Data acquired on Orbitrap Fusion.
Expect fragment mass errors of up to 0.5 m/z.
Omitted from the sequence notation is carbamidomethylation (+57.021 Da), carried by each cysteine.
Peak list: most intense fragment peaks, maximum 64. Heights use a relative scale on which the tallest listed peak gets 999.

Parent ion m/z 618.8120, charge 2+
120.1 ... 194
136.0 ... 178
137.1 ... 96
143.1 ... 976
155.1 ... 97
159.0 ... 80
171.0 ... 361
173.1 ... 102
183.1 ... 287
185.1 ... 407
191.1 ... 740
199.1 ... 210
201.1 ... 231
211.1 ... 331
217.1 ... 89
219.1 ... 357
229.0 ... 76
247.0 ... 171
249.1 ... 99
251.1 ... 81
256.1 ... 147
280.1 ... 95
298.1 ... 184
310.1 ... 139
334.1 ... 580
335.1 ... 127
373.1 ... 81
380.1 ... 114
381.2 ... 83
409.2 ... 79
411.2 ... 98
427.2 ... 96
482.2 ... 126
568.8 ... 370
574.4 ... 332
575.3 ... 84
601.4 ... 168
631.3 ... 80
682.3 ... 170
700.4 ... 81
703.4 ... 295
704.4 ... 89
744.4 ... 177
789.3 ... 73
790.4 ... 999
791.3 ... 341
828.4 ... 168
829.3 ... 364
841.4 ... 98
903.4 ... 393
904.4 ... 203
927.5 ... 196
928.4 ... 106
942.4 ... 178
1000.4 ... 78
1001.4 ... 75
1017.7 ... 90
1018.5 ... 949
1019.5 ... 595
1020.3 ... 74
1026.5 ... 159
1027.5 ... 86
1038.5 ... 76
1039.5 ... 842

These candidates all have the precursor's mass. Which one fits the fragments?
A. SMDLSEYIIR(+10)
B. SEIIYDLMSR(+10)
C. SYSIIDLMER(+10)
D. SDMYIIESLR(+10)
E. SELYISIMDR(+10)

The answer is A.

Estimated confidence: 99%
Fragment assignments: immonium Y = 136.0, y1+ = 185.1, a2+ = 191.1, b2-H2O+ = 201.1, b2+ = 219.1, y2-H2O+ = 280.1, y2+ = 298.1, b3+ = 334.1, y3+ = 411.2, y4+ = 574.4, y4+ 13C = 575.3, y5+ = 703.4, y5+ 13C = 704.4, y6+ = 790.4, y6+ 13C = 791.3, y7+ = 903.4, y7+ 13C = 904.4, y8-H2O+ = 1000.4, y8+ = 1018.5, y8+ 13C = 1019.5